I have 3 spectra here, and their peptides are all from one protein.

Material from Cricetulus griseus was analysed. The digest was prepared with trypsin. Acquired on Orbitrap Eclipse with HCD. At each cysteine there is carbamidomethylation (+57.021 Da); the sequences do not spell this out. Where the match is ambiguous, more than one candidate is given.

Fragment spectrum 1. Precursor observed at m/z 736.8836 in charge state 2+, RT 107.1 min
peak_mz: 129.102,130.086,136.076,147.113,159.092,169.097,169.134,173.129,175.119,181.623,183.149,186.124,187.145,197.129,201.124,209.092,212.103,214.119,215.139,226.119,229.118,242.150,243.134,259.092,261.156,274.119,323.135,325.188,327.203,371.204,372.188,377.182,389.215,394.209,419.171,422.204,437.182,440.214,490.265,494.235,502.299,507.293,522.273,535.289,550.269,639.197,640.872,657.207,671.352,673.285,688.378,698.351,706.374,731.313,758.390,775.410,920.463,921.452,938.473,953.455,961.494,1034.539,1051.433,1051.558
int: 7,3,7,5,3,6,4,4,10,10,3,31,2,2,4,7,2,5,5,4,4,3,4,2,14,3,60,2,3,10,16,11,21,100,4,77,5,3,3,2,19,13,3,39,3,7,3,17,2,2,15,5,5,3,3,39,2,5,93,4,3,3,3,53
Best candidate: [Gln->pyro-Glu]-QPNVIYSWIQNK (high)
Labelled peaks: 394.209 -> a4, 938.473 -> y7, 422.204 -> b4, 323.135 -> b3, 1051.558 -> y8, 775.410 -> y6, 535.289 -> b5, 186.124 -> internal NV-CO, 389.215 -> y3, 502.299 -> y4, 372.188 -> y3-NH3, 688.378 -> y5, 261.156 -> y2, 507.293 -> a5, 371.204 -> y3-H2O, 129.102 -> y1-H2O, 136.076 -> imm. Y, 209.092 -> b2, 147.113 -> y1, 214.119 -> internal NV, 921.452 -> y7-NH3, 437.182 -> internal YSW, 698.351 -> b6, 953.455 -> b8-H2O, 419.171 -> internal YSW-H2O, 550.269 -> internal IYSW, 159.092 -> imm. W, 242.150 -> internal IQ, 274.119 -> internal SW, 327.203 -> internal NVI, 758.390 -> y6-NH3, 130.086 -> y1-NH3, 490.265 -> internal NVIY, 1034.539 -> y8-NH3, 920.463 -> y7-H2O, 212.103 -> internal PN, 671.352 -> y5-NH3

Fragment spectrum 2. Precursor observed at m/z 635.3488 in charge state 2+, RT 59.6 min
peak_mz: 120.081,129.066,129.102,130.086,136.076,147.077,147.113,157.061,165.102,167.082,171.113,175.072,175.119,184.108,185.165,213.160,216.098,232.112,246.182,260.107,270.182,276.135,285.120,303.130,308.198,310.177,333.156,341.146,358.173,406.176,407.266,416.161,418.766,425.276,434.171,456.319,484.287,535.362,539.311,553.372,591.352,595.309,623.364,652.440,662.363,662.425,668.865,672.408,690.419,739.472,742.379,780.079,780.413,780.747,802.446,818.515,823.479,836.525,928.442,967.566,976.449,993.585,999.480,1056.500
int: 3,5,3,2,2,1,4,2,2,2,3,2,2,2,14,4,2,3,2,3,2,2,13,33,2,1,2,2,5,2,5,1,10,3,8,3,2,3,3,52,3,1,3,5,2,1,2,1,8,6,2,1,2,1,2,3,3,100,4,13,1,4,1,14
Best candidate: SSQMPSVPPLVK (high)
Labelled peaks: 836.525 -> y8, 553.372 -> y5, 303.130 -> b3, 185.165 -> internal LV-CO, 967.566 -> y9, 285.120 -> b3-H2O, 418.766 -> y8 2+, 434.171 -> b4, 739.472 -> y7, 652.440 -> y6, 407.266 -> internal VPPL, 213.160 -> internal LV, 147.113 -> y1, 539.311 -> y10-H2O 2+, 456.319 -> y4, 129.102 -> y1-H2O, 591.352 -> internal PSVPPL, 260.107 -> internal QM, 232.112 -> internal QM-CO, 818.515 -> y8-H2O, 216.098 -> internal SQ, 157.061 -> b2-H2O, 175.072 -> b2, 484.287 -> y9 2+, 406.176 -> a4, 308.198 -> internal PPL, 130.086 -> y1-NH3, 246.182 -> y2, 416.161 -> b4-H2O, 147.077 -> a2

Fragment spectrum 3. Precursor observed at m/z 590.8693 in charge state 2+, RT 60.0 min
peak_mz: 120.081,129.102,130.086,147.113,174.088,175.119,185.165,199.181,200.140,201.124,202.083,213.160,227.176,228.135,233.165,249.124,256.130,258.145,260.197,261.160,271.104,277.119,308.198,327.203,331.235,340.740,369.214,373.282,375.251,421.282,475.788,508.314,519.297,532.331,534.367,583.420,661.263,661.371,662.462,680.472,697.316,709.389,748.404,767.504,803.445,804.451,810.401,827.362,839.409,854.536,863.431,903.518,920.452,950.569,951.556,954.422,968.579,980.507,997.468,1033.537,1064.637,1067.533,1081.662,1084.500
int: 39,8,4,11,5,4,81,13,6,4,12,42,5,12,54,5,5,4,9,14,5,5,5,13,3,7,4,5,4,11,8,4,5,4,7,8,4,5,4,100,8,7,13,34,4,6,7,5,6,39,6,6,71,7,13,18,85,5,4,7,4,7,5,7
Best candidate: VLNSSPPLIIK (high)
Labelled peaks: 680.472 -> y6, 968.579 -> y9, 185.165 -> a2, 213.160 -> b2, 854.536 -> y8, 767.504 -> y7, 199.181 -> internal LI-CO, 327.203 -> b3, 951.556 -> y9-NH3, 228.135 -> internal LN, 202.083 -> internal NS, 421.282 -> internal PPLI, 147.113 -> y1, 260.197 -> y2, 583.420 -> y5, 475.788 -> y9-H2O 2+, 129.102 -> y1-H2O, 340.740 -> y6 2+, 534.367 -> internal PPLII, 950.569 -> y9-H2O, 200.140 -> internal LN-CO, 1081.662 -> y10, 174.088 -> internal NS-CO, 308.198 -> internal PPL, 373.282 -> y3, 227.176 -> internal LI, 130.086 -> y1-NH3, 375.251 -> y7-H2O 2+, 1064.637 -> y10-NH3, 532.331 -> y10-H2O 2+
Likely interfering peptide: FLGDSAAGMAIK, 2+, precursor 590.81. Ions: 261.160 -> b2, 331.235 -> y3, 519.297 -> y5, 661.371 -> y7, 748.404 -> y8, 863.431 -> y9, 920.452 -> y10, 1033.537 -> y11

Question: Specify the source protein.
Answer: Nucleoporin NDC1 (Ndc1, A0A8C2N207).

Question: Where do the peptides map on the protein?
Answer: VLNSSPPLIIK (421-431), SSQMPSVPPLVK (520-531), QPNVIYSWIQNK (615-626).

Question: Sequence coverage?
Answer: Of 775 residues, they cover 35 (5%).